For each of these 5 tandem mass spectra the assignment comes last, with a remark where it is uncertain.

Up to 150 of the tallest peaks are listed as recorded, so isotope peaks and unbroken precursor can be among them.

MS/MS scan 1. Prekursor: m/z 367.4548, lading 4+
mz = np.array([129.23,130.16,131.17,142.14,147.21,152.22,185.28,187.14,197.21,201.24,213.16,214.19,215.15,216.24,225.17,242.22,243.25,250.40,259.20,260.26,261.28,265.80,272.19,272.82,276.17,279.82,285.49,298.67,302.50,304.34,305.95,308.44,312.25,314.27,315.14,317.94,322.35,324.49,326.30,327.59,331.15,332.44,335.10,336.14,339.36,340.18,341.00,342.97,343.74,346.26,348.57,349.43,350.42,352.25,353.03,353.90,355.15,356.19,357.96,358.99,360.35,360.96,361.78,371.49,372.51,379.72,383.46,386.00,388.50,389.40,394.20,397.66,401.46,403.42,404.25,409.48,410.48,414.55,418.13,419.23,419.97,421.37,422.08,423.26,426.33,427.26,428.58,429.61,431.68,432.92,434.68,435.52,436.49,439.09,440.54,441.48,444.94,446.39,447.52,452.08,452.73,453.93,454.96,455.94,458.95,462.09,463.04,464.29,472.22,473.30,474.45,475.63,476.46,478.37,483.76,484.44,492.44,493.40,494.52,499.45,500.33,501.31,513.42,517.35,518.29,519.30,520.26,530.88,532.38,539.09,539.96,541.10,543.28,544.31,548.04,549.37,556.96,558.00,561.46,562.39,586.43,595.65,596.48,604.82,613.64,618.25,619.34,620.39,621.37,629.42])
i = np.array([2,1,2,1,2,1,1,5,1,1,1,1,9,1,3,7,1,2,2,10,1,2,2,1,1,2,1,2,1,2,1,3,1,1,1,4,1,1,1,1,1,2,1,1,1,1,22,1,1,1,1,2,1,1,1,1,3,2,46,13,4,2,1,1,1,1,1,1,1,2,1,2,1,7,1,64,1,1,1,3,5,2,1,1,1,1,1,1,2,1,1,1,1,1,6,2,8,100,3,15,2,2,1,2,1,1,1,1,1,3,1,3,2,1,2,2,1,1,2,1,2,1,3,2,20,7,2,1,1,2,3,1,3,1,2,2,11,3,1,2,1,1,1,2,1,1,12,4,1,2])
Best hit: LQISDKQHQELK
P(correct): 0.90
Annotation:
* 260.26 = y2
* 517.35 = y4
* 556.96 = y9^2+
* 409.48 = y10^3+
* 452.08 = y11^3+
* 355.15 = b3

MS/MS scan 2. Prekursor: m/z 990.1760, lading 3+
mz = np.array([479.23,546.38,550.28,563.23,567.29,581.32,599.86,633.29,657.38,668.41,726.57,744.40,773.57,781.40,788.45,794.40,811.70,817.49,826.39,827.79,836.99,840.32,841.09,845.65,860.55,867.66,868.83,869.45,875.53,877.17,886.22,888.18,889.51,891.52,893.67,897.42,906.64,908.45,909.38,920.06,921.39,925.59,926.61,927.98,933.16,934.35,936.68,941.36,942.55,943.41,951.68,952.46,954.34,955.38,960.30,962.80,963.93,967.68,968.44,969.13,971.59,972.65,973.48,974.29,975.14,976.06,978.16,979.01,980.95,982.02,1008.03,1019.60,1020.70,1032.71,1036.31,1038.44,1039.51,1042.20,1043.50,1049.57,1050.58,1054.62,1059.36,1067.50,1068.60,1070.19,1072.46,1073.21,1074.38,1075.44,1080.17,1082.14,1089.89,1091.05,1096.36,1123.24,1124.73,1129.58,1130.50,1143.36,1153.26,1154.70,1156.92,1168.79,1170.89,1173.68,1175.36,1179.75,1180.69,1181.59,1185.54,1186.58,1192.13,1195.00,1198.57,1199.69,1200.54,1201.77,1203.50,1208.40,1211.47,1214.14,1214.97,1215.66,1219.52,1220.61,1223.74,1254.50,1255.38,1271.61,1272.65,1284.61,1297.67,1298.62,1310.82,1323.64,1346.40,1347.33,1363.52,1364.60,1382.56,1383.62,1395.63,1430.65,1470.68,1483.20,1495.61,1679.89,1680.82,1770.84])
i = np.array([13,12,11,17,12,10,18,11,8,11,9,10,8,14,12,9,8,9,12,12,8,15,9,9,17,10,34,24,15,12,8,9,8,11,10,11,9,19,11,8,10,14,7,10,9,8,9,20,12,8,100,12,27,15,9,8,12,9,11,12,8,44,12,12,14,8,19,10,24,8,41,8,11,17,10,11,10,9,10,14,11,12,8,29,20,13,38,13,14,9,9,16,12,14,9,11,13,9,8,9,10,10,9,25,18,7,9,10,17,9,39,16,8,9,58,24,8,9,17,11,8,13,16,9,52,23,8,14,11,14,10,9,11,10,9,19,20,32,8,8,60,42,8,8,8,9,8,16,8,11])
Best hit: VQTFSPFFLPNTYEVPIQNISGLNSR
P(correct): 0.90
Annotation:
* 546.38 = y5
* 633.29 = y6
* 860.55 = y8
* 1198.57 = y11
* 1297.67 = y12
* 951.68 = y17^2+
* 1008.03 = y18^2+
* 563.23 = b5
* 954.34 = b8
* 1067.50 = b9
* 1770.84 = b15
* 886.22 = b15^2+
* 1168.79 = b20^2+
* 1072.46 = y19-18^2+
* 955.38 = b8 13C
* 1068.60 = b9 13C
* 1199.69 = y11 13C
* 1298.62 = y12 13C

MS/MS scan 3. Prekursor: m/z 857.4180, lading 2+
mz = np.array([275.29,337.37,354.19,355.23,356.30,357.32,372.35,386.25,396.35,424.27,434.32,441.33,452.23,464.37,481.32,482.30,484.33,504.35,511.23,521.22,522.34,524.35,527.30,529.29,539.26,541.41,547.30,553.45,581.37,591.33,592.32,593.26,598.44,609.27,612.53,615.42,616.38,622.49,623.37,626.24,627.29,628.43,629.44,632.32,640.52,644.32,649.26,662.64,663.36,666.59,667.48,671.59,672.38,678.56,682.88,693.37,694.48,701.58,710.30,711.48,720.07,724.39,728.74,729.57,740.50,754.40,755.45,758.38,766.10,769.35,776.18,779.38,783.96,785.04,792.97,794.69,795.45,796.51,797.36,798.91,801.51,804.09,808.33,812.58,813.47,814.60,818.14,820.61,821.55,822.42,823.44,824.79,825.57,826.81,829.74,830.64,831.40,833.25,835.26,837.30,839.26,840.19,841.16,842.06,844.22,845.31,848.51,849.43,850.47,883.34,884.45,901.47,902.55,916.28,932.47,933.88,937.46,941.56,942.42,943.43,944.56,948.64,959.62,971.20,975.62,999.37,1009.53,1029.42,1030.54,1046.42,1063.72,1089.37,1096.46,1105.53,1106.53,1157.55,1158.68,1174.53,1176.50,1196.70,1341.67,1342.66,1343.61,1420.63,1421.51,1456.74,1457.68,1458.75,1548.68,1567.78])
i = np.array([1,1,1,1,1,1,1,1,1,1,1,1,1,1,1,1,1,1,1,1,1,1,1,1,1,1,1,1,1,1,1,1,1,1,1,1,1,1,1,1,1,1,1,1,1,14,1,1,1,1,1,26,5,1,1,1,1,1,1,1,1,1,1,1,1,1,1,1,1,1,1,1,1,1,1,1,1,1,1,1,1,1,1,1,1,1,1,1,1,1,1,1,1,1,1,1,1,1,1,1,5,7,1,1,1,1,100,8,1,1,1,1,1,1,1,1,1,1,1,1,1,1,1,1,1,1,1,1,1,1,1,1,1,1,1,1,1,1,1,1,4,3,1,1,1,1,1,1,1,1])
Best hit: unidentified

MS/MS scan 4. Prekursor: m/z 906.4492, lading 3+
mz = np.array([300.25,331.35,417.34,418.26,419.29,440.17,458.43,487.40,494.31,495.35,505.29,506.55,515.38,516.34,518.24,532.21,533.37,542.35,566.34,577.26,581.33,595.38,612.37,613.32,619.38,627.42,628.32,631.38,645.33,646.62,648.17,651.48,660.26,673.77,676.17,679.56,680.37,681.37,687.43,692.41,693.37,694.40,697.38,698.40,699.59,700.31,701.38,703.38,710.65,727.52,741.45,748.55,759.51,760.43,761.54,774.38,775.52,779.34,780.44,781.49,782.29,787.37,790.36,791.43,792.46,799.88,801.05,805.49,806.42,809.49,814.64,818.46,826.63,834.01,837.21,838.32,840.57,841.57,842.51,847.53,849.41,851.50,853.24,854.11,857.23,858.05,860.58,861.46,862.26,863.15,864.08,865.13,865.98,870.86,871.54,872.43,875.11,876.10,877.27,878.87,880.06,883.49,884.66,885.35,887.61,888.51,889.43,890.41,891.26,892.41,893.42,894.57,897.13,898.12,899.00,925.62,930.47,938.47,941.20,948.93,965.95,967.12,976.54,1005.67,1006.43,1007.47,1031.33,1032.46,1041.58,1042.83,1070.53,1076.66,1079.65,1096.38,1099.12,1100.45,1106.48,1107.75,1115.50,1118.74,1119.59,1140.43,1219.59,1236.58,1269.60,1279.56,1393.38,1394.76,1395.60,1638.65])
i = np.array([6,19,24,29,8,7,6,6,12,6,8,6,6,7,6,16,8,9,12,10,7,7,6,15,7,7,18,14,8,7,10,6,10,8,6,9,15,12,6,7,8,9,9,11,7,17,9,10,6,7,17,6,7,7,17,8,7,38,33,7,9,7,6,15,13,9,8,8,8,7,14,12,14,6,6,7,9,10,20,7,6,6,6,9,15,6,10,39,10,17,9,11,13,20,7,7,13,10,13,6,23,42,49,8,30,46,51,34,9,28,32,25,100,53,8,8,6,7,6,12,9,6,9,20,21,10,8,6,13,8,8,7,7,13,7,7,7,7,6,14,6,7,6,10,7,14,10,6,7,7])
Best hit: unassigned

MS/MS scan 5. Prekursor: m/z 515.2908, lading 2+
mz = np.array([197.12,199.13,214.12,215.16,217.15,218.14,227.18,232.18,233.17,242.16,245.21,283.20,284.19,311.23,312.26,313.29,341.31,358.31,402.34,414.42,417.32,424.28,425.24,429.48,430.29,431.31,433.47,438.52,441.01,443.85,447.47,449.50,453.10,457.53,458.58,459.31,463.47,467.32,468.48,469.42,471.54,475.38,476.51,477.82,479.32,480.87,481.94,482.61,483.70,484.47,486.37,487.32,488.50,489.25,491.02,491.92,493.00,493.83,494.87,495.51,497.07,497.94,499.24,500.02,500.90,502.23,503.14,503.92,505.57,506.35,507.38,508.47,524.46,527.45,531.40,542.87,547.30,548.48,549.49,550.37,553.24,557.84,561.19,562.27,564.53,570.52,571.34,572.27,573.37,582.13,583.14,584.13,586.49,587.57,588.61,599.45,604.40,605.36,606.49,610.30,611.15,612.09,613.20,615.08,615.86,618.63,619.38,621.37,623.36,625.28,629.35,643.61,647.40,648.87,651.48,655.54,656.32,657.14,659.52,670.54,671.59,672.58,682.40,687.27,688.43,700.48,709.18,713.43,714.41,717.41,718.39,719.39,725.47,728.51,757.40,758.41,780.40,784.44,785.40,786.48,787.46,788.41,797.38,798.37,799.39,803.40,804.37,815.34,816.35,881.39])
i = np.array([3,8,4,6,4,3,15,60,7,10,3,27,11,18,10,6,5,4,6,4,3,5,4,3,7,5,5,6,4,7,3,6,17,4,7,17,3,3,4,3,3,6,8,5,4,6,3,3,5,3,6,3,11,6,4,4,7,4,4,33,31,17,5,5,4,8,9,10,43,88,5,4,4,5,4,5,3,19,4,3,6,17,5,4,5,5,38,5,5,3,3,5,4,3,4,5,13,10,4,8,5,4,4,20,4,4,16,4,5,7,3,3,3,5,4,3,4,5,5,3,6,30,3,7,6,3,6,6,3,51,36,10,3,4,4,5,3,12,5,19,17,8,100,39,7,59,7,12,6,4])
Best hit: ILMTPELGR
P(correct): 0.75
Annotation:
* 232.18 = y2
* 571.34 = y5
* 803.40 = y7
* 227.18 = b2
* 358.31 = b3
* 459.31 = b4
* 506.35 = p-18^2+
* 572.27 = y5 13C
* 804.37 = y7 13C

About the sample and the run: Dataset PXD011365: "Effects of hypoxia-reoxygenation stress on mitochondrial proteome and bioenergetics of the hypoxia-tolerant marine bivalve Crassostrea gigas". Sample source (organism): Magallana gigas. Conditions of this sample: material: gill mitochondria; extract: phosphoprotein-enriched mitochondrial proteins. The proteins were cleaved with trypsin. MS2 resolution: low (0.5 m/z tolerance).